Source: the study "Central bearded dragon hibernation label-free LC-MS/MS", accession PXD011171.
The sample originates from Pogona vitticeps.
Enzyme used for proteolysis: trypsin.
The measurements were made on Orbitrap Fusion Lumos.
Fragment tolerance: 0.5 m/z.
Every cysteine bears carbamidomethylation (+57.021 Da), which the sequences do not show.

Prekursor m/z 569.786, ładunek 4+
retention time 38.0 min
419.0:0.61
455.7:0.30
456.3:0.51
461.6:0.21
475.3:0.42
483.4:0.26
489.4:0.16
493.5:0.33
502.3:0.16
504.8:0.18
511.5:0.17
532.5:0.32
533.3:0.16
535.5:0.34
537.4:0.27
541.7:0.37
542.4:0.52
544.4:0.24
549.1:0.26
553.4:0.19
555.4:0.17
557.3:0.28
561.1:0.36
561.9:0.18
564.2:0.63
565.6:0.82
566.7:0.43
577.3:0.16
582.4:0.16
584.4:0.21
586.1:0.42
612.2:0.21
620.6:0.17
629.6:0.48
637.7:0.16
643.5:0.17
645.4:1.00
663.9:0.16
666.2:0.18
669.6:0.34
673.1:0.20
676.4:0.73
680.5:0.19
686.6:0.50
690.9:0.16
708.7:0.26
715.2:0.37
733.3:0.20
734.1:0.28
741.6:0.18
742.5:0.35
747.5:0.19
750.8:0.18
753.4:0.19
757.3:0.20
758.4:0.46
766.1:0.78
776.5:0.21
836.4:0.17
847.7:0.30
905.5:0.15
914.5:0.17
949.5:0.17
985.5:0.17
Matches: {"KQFQLMENSGQASNTTAHKR": "firm, 99%"}
Molecular formula: C94H154N32O32S
Calculated monoisotopic mass: 2275.1128 Da
Explained intensity: 26%
Bond coverage: 10 of 19
Source protein: PALM2-AKAP2 fusion protein isoform X1 (PALM2AKAP2, A0A6J0TGT0)
Observed mass: 2275.115 Da
Stretches of unproven order: K1-Q4, S13-T15, T16-R20
Peak identities: 612.2 (y5) | 914.5 (y8 +SNT) | 985.5 (y9 +A) | 557.3 (y10²⁺ +Q) | 586.1 (y11²⁺ +G) | 629.6 (y12²⁺ +S) | 686.6 (y13²⁺ +N) | 750.8 (y14²⁺ +E) | 532.5 (b4) | 645.4 (b5 +L) | 776.5 (b6 +M) | 905.5 (b7 +E) | 582.4 (b10²⁺ or y16³⁺) | 565.6 (parent-H2O⁴⁺)